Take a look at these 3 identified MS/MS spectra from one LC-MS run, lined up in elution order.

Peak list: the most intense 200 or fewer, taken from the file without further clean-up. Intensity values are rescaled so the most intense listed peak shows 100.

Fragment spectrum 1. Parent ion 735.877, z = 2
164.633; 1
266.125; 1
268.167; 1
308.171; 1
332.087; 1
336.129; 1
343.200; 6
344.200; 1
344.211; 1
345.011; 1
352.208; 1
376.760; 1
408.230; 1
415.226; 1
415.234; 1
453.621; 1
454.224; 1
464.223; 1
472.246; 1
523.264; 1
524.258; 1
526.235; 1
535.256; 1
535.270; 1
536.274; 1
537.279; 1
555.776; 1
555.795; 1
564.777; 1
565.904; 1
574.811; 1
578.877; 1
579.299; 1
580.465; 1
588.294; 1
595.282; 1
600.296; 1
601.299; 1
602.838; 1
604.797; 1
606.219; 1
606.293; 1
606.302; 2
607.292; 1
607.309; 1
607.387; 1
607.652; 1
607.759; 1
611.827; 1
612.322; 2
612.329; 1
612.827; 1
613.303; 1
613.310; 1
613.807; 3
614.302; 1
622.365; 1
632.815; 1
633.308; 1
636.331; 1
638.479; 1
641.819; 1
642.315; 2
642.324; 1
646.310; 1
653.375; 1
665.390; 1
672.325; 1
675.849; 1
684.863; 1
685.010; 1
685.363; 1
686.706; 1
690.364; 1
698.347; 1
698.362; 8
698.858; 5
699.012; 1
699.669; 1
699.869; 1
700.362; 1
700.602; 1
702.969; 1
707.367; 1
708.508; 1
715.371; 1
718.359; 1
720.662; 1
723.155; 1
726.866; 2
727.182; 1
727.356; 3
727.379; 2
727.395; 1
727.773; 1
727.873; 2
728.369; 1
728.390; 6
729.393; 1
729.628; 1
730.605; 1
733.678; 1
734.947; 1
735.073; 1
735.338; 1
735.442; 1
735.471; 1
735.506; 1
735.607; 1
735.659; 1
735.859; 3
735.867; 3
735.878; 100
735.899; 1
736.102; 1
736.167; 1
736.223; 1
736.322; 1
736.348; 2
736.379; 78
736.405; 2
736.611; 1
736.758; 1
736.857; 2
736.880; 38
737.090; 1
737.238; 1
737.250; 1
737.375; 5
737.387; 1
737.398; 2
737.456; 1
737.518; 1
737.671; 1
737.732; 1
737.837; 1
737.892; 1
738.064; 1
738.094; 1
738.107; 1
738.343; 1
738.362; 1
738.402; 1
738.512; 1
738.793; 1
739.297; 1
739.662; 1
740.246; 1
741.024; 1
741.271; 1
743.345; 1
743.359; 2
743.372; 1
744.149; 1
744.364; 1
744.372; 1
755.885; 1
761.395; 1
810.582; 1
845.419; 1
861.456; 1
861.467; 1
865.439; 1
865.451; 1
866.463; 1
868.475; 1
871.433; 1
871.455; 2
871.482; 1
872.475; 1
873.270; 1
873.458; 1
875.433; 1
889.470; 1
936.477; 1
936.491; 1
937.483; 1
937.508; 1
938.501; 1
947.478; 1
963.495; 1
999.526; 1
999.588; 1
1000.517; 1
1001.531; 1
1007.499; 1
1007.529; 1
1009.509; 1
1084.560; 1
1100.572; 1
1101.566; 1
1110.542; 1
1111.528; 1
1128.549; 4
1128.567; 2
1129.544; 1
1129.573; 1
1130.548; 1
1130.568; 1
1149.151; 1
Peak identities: 268.167: int(PGL), 336.129: b3, 343.200: y4, 344.200: y4 13C, 454.224: y5-H2O, 464.223: b4, 472.246: y5, 523.264: int(HKQE), 535.256: b5, 555.776: b10-H2O++, 564.777: b10++, 588.294: b6-H2O, 600.296: y6, 601.299: y6 13C, 602.838: y12-H2O++, 604.797: b11-NH3++, 606.302: b6, 607.309: b6 13C, 611.827: y12++, 613.310: b11++, 632.815: b12-H2O++, 633.308: b12-NH3++, 641.819: b12++, 642.324: b12++ 13C, 698.362: b13++, 698.858: b13++ 13C, 726.866: prec-H2O++, 727.356: prec-NH3++, 728.390: y7, 729.393: y7 13C, 735.878: prec++, 743.359: b7, 744.364: b7 13C, 865.451: y8, 871.455: b8, 936.491: y9, 999.526: b9, 1007.529: y10, 1110.542: b10-H2O, 1111.528: b10-NH3, 1128.549: b10, 1129.544: b10 13C, 1130.548: b10 13C2
Best candidate: (-17.03)-QHSKAAHKQEPGLG (very high)
Protein: Medium-chain specific acyl-CoA dehydrogenase, mitochondrial (Acadm, P45952); Residues: 23-36

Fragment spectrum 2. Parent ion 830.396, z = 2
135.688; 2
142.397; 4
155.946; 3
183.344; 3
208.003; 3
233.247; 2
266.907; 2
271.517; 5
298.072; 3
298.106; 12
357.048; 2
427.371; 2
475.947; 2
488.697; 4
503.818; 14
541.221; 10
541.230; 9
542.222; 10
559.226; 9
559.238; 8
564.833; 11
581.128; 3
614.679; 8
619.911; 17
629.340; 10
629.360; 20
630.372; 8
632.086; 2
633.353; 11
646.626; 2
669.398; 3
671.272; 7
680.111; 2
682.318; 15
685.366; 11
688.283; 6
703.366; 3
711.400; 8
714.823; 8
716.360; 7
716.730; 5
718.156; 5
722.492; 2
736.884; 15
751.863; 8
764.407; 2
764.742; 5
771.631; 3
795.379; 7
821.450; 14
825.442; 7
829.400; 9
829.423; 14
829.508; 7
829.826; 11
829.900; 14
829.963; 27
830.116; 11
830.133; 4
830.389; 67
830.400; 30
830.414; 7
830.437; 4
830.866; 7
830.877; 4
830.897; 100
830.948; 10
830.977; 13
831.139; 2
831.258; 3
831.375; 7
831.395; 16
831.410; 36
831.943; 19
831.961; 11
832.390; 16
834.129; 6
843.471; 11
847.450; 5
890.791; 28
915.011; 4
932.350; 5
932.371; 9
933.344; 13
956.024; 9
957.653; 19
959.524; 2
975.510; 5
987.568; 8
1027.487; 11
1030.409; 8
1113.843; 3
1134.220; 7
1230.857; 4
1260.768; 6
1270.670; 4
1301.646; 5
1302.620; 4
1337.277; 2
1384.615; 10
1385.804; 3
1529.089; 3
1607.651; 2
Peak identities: 541.221: b6-H2O, 559.238: b6, 629.360: y5, 688.283: b7, 711.400: y6-NH3, 825.442: y7-H2O, 830.389: prec++, 843.471: y7, 932.350: b9, 1301.646: y11, 1384.615: b13
Best candidate: ASEAAEEEDVPKQKE (high)
Protein: Large ribosomal subunit protein bL12m (Mrpl12, Q9DB15); Residues: 115-129

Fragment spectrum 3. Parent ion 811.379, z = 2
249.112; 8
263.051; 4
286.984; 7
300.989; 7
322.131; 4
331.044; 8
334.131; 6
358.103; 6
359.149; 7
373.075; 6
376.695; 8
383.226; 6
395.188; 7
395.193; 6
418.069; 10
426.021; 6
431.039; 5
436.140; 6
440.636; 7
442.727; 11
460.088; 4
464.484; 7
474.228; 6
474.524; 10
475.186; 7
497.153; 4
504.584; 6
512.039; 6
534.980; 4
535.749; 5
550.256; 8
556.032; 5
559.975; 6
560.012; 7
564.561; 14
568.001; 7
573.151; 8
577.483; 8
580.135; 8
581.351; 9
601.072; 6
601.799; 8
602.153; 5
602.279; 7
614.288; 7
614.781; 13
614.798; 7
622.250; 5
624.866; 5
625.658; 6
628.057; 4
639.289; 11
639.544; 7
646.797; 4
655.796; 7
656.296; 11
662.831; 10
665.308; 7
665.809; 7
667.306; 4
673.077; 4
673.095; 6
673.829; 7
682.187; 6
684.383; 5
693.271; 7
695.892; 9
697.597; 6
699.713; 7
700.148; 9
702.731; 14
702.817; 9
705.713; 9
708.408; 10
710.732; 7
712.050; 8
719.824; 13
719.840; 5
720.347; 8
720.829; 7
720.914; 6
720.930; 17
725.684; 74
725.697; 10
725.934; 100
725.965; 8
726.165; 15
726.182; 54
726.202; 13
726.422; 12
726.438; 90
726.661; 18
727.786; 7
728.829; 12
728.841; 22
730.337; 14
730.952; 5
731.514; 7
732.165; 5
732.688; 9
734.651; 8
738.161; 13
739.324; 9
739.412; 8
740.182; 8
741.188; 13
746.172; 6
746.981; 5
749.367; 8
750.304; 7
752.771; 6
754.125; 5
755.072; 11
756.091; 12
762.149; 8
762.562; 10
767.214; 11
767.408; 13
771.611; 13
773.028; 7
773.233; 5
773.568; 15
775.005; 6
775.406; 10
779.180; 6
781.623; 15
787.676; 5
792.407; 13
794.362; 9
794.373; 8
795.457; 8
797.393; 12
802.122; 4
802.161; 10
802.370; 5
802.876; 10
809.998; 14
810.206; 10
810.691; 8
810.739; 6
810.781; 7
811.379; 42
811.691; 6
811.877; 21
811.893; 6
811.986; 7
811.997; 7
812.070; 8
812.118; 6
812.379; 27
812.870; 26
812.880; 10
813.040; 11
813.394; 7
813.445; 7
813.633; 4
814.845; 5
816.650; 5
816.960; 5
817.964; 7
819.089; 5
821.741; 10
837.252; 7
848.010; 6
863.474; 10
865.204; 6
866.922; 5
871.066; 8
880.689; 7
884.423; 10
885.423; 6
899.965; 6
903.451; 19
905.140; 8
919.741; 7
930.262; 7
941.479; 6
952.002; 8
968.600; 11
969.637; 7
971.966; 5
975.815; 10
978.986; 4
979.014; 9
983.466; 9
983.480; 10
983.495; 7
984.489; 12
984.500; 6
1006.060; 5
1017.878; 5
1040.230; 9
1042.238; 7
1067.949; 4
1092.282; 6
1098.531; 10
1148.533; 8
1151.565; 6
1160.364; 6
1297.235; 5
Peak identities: 395.193: y3, 474.228: b4, 602.279: b5, 614.288: b11++, 622.250: y5-NH3, 655.796: b12-H2O++, 656.296: b12-NH3++, 719.824: b13-H2O++, 728.841: b13++, 739.324: b7-NH3, 802.370: prec-H2O++, 802.876: prec-NH3++, 811.379: prec++, 811.877: prec++ 13C, 884.423: b8, 885.423: b8 13C, 983.495: b9, 984.500: b9 13C, 1098.531: b10, 1148.533: y10
Best candidate: SRTEQGPQVDETQF (high)
Protein: Aldehyde dehydrogenase, mitochondrial (Aldh2, P47738); Residues: 356-369

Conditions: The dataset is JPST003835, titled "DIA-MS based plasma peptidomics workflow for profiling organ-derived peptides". The analysed material came from Mus musculus. Sample details: material: liver; extract: endogenous peptide extract. Protease: none. Instrument used: timsTOF HT.